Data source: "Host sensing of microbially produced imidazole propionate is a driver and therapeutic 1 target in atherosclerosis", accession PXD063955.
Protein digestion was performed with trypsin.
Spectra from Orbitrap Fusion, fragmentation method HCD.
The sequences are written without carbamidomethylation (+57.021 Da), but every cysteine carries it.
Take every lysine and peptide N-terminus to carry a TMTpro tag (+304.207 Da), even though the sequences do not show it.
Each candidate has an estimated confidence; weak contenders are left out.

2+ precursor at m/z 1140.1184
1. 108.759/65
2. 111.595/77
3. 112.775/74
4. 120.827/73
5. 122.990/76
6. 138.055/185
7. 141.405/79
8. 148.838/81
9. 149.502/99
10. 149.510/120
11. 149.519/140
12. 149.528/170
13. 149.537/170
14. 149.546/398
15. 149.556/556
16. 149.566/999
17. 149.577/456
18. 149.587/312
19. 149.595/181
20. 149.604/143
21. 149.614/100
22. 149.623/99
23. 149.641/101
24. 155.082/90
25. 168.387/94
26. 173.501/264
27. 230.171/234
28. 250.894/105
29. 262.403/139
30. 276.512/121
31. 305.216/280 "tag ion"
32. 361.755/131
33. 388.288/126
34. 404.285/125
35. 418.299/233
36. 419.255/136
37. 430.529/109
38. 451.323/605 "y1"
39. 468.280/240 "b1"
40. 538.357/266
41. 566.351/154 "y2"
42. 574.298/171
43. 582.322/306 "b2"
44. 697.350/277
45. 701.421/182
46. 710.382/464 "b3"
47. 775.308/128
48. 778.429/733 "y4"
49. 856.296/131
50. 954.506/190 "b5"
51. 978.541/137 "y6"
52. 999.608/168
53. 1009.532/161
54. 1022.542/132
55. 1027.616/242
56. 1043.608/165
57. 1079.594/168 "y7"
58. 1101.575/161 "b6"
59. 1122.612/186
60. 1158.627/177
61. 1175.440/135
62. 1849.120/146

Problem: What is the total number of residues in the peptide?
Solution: 14 amino acid residues.

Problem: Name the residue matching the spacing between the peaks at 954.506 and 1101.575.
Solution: The gap comes to 147.069. The residue that fits is phenylalanine (F), residue mass 147.068.

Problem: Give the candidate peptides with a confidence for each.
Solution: YNQPFFVTSLPDDK [confident]

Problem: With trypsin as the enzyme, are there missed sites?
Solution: No, none.

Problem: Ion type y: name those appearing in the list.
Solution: y1, y2, y4, y6 and y7.